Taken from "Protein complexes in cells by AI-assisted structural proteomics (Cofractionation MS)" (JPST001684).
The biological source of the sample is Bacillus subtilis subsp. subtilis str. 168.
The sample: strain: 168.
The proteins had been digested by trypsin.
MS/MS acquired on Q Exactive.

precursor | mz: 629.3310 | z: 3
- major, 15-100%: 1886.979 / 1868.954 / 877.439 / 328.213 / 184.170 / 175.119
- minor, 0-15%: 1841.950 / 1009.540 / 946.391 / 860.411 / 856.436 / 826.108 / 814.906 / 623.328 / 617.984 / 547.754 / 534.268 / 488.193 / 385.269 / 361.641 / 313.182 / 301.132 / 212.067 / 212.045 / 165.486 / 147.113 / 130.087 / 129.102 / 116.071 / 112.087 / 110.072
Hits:
1. RTPNRHDYALKPFDR 90%
Modified residues: none
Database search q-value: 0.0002
Protein: Phosphopentomutase (drm, P46353)
Location: 210-224
Measured neutral mass: 1884.971 Da
Order not fixed by the main ion series: R1-R5, H6-D7, Y8-K11, P12-D14
Assigned peaks: y1 = 175.119 | b7 = 877.439 | imm(H) = 110.072 | b7-NH3 = 860.411 | b14++ = 856.436 | p-H2O+++ = 623.328 | b5++ = 313.182 | y8 = 1009.540 | y4 = 534.268 | imm(R-NH3) = 112.087 | b9-NH3++ = 547.754